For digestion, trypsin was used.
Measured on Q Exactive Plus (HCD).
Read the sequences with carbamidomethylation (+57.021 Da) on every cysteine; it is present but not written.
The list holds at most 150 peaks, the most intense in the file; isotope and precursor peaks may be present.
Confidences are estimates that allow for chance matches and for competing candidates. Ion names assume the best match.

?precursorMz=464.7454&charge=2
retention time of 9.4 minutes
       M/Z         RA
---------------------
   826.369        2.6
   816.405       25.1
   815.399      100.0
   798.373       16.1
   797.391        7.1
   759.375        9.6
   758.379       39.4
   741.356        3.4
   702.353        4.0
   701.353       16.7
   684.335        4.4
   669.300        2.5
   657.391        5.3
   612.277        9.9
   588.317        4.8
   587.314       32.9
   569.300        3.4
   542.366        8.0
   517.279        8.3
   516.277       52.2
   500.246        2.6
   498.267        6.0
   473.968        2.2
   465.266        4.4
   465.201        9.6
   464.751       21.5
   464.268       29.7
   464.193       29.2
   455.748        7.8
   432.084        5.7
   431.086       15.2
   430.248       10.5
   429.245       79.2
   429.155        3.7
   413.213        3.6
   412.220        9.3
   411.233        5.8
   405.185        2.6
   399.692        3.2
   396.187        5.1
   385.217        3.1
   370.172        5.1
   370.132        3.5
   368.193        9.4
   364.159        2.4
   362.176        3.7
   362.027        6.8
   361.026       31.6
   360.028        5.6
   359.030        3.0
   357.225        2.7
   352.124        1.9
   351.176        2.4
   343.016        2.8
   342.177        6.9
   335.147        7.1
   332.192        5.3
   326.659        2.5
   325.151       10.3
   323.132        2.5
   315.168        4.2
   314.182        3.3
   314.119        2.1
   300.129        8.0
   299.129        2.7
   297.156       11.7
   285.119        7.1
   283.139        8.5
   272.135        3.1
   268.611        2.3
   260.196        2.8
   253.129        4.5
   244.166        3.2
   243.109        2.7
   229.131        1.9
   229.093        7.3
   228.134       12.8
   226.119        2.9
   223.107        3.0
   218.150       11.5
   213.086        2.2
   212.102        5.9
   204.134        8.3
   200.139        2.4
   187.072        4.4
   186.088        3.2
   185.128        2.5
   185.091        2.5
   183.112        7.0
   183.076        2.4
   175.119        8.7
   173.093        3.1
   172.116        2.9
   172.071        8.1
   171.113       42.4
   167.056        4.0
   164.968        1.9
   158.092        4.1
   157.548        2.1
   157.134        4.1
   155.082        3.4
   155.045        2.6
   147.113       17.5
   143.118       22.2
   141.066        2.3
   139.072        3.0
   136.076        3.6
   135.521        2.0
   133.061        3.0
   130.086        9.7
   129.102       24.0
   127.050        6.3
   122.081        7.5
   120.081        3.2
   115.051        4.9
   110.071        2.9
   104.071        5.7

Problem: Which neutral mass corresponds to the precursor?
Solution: 927.476 Da, the result of (m/z minus 1.00728) times 2.

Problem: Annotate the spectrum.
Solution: 147.113 is y1+, 218.150 is y2+, 332.192 is y3+, 429.245 is y4+, 516.277 is y5+, 587.314 is y6+, 701.353 is y7+, 758.379 is y8+, 815.399 is y9+, 171.113 is b2+, 228.134 is b3+, 342.177 is b4+, 413.213 is b5+, 500.246 is b6+, 129.102 is y1-H2O+, 130.086 is y1-NH3+, 314.182 is y3-H2O+, 315.168 is y3-NH3+, 411.233 is y4-H2O+, 412.220 is y4-NH3+, 498.267 is y5-H2O+, 569.300 is y6-H2O+, 684.335 is y7-NH3+, 741.356 is y8-NH3+, 797.391 is y9-H2O+, 798.373 is y9-NH3+, 399.692 is y9-NH3++, 325.151 is b4-NH3+, 396.187 is b5-NH3+, 143.118 is a2+, 200.139 is a3+, 385.217 is a5+, 115.051 is int(GG), 158.092 is int(NA-CO), 172.071 is int(GN), 185.091 is int(SP), 186.088 is int(NA), 212.102 is int(PN), 229.093 is int(GGN), 243.109 is int(GNA), 283.139 is int(PNA), 300.129 is int(GGNA), 370.172 is int(NASP), 172.116 is b2+ 13C, 430.248 is y4+ 13C, 517.279 is y5+ 13C, 588.317 is y6+ 13C, 702.353 is y7+ 13C, 816.405 is y9+ 13C

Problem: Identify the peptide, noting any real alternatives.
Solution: LGGNASPNAK
Assignment confidence: confident, 99%